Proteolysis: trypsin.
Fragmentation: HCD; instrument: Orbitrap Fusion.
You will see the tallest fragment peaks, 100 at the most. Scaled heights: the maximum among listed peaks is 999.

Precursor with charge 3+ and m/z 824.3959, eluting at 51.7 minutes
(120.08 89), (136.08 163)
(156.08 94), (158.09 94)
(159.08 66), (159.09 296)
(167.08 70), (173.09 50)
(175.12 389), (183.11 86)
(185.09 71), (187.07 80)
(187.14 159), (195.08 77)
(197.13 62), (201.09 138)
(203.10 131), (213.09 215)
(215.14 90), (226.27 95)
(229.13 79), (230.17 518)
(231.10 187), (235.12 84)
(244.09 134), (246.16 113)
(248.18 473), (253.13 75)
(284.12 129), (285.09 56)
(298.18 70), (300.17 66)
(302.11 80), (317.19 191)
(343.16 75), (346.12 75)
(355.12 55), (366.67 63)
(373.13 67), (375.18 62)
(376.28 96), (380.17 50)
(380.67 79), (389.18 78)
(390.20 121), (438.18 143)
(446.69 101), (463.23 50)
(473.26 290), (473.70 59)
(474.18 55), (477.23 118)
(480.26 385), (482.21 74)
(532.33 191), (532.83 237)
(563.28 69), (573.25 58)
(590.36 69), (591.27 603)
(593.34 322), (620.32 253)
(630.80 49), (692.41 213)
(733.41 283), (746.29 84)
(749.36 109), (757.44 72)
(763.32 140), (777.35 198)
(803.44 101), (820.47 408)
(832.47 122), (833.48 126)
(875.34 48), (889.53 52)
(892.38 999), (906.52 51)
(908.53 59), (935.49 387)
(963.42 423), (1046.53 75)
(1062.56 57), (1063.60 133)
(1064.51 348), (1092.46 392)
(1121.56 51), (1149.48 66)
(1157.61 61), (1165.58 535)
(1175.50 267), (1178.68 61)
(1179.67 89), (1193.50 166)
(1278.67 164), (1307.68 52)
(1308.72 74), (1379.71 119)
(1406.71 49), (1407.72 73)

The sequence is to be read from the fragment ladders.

Precursor neutral mass is 2470.166 Da (m/z 824.3959, charge state 3+).

y ladder as read from the C-terminus, with water plus a proton (19.018) as the base:
y1 175.12: +156.10 = R
y2 246.16: +71.04 = A
y3 317.19: +71.03 = A
y4 480.26: +163.07 = Y
y5 593.34: +113.08 = L/I
y6 692.41: +99.07 = V
y7 820.47: +128.06 = Q
y8 935.49: +115.02 = D
y10 1165.58: +230.09 = a gap that fits E + T, or M + V (order open)
y11 1278.67: +113.09 = L/I
y12 1379.71: +101.04 = T
Remainder from the last y ion to MH+: 1091.46 = an open gap

In the b series, reading runs from the N-terminus and begins at a proton (1.007):
b1 390.20: +389.19 = C(+57.02) with the terminal +229.16
b2 477.23: +87.03 = S
b3 591.27: +114.04 = N
b4 777.35: +186.08 = W
b5 892.38: +115.03 = D
b6 963.42: +71.04 = A
b7 1092.46: +129.04 = E
b8 1193.50: +101.04 = T

These steps get as far as (tmt)-C(cam)SNWDAETL<230.09>DQVLYAAR, leaving the gaps open. L stands for leucine or isoleucine, which have the same mass.

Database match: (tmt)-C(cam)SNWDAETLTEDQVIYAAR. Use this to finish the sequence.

230.09: TE, 230.090 by calculation
The whole peptide comes to 2470.164 Da, against 2470.166 measured.

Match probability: 99%
Peak identities:
136.08 Y immonium
158.09 y1-17
159.08 DA-28 internal
159.09 W immonium
173.09 AE-28 internal
175.12 y1
187.07 DA internal
187.14 TL-28 internal
197.13 TL-18 internal
201.09 AE internal
203.10 ET-28 internal
213.09 ET-18 internal
215.14 TL internal
229.13 y2-17
230.17 cleaved tag
231.10 ET internal
244.09 DQ internal
246.16 y2
300.17 y3-17
317.19 y3
343.16 DQV internal
346.12 TED internal
355.12 EDQ-18 internal
373.13 EDQ internal
390.20 b1
463.23 y4-17
474.18 TEDQ internal
477.23 b2
480.26 y4
563.28 a3
591.27 b3
593.34 y5
692.41 y6
749.36 a4
777.35 b4
803.44 y7-17
820.47 y7
892.38 b5
935.49 y8
963.42 b6
1046.53 y9-18
1092.46 b7
1165.58 y10
1175.50 b8-18
1193.50 b8
1278.67 y11
1379.71 y12